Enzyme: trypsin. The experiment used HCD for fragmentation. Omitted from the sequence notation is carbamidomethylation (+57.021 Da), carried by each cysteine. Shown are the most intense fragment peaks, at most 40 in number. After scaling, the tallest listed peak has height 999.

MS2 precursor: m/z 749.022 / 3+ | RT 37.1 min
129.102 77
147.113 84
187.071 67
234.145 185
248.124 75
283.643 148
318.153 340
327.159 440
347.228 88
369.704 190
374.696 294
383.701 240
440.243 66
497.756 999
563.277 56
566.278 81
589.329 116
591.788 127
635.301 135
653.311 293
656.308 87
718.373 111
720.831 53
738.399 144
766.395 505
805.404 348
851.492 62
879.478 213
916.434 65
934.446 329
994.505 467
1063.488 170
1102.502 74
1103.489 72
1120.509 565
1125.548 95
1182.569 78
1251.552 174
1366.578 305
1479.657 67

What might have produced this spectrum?
RSHNASIIDMGEESENQLSK
How sure: near certain

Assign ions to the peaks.
y1-H2O+ 129.102, y1+ 147.113, internal-GE 187.071, y2+ 234.145, b4++ 248.124, b5++ 283.643, b6-H2O++ 318.153, b6++ 327.159, y3+ 347.228, b7-H2O++ 374.696, b7++ 383.701, b8++ 440.243, b9++ 497.756, b10++ 563.277, b5+ 566.278, y5+ 589.329, b11++ 591.788, b6-H2O+ 635.301, b6+ 653.311, b12++ 656.308, y6+ 718.373, b13++ 720.831, a7+ 738.399, b7+ 766.395, y7+ 805.404, b8+ 879.478, y8-H2O+ 916.434, y8+ 934.446, b9+ 994.505, y9+ 1063.488, y10-H2O+ 1102.502, y10-NH3+ 1103.489, y10+ 1120.509, b10+ 1125.548, b11+ 1182.569, y11+ 1251.552, y12+ 1366.578, y13+ 1479.657

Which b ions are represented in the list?
b4, b5, b6, b7, b8, b9, b10, b11, b12 and b13.

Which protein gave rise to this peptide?
Calcium-dependent secretion activator 1 (CADPS, Q9ULU8, Homo sapiens), residues 372 to 391 (not unique: other genes encoding it, 1).

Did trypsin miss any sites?
The peptide has 1, after R1.